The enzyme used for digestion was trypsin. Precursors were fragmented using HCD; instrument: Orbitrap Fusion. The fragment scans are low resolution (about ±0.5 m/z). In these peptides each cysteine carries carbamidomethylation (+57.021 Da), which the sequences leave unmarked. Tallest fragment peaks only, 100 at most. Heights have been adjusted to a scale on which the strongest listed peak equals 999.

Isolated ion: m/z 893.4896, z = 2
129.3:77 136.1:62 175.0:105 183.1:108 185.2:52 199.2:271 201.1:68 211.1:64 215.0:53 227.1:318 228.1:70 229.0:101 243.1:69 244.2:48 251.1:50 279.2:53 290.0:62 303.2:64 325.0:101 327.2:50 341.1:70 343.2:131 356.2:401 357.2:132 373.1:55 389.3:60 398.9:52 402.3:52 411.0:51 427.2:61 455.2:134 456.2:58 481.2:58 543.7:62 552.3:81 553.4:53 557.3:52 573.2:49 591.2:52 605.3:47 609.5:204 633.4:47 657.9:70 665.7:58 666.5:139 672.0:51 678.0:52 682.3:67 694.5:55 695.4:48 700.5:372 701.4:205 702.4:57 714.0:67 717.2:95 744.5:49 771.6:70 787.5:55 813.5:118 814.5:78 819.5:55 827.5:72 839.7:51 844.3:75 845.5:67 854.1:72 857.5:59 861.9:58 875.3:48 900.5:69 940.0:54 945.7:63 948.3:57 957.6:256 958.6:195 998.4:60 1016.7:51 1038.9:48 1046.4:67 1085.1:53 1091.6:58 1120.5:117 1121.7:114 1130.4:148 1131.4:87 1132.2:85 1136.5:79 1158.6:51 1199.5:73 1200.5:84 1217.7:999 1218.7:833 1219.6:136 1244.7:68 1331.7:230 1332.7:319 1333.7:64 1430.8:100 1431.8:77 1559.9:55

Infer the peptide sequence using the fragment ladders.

The precursor ion at m/z 893.4896 carries charge 2+, so its neutral mass is 1784.965 Da.

y ladder, starting at 19.018 for water plus a proton, read from the C-terminus:
y1 175.0: +156.0 = R
y2 290.0: +115.0 = D
y3 389.3: +99.3 = V
y? 700.5: +311.2 = a stretch that the mass alone does not identify
y? 813.5: +113.0 = L/I
y? 900.5: +87.0 = S
y? 957.6: +57.1 = G
y? 1120.5: +162.9 = Y
y? 1217.7: +97.2 = P
y? 1331.7: +114.0 = N
y? 1430.8: +99.1 = V
y? 1559.9: +129.1 = E
MH+ minus the last y ion: 226.1 = a gap, perhaps E + P, or L/I + L/I

b series read N-terminus first; origin at a proton (1.007):
b2 227.1: +226.1 = a gap, perhaps E + P, or L/I + L/I
b3 356.2: +129.1 = E
b4 455.2: +99.0 = V

Result: (226.1 Da)EVNPYGSL(311.2 Da)VDR, incomplete where a mass is shown. Each L may be isoleucine.

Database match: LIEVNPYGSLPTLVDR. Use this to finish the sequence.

LI accounts for the 226.1 gap (calc. 226.168).
PTL accounts for the 311.2 gap (calc. 311.185).
The peptide's calculated mass is 1784.967 Da.

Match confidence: 99%
Peak labels: Imm-Y = 136.1, y1 = 175.0, a2 = 199.2, b2 = 227.1, y2 = 290.0, b3 = 356.2, b3 isotope = 357.2, y3 = 389.3, a4 = 427.2, b4 = 455.2, b5-NH3 = 552.3, y11++ = 609.5, b6 or y12++ = 666.5, y6 = 700.5, y6 isotope = 701.4, y7 = 813.5, y7 isotope = 814.5, y8 = 900.5, y9 = 957.6, y9 isotope = 958.6, y10 = 1120.5, y11-H2O = 1199.5, y11-NH3 = 1200.5, y11 = 1217.7, y11 isotope = 1218.7, y12 = 1331.7, y13 = 1430.8, y13 isotope = 1431.8, y14 = 1559.9